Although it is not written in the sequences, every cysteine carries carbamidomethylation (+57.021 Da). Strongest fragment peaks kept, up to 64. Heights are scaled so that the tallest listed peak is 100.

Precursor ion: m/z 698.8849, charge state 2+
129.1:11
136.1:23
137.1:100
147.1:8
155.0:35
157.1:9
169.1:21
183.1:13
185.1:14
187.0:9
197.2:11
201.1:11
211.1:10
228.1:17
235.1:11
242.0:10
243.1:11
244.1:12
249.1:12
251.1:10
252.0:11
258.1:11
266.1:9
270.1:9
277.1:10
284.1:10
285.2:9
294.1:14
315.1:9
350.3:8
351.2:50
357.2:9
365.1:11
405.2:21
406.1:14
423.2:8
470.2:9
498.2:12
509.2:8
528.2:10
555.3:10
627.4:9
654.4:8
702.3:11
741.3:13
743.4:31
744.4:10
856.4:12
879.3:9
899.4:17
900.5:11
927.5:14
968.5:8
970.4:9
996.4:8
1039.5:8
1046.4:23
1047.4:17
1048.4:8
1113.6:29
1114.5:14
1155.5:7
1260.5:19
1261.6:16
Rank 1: K[Label:13C(6)15N(2)]FGEAIGMGFPVK[Label:13C(6)15N(2)] (almost certain, 99%)
Formula: C53[13C]12H101N11[15N]4O16S; Calculated monoisotopic mass: 1395.7555 Da; Mass error: -0.2 ppm; Protein: General transcription factor II-I (GTF2I, P78347); Observed mass: 1395.755 Da; Order taken from the database: G3-E4, G7-M8, P11-V12
What each peak is:
mz,ion
155.0,y1 +K[Label:13C(6)15N(2)]
351.2,y3 +PV
498.2,y4 +F
555.3,y5 +G
743.4,y7 +GM
856.4,y8 +I
927.5,y9 +A
1113.6,y11 +GE
1260.5,y12 +F
284.1,b2 +K[Label:13C(6)15N(2)]F
470.2,b4 +GE
654.4,b6 +AI
899.4,b9 +GMG
1046.4,b10 +F
137.1,y1-18
1039.5,y10-17
266.1,b2-18
744.4,y7 iso1
900.5,b9 iso1
1047.4,b10 iso1
1114.5,y11 iso1
1261.6,y12 iso1

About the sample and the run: Source species: Homo sapiens. Data acquired on Orbitrap Fusion. Fragments were measured at unit resolution, so match them within 0.5 m/z.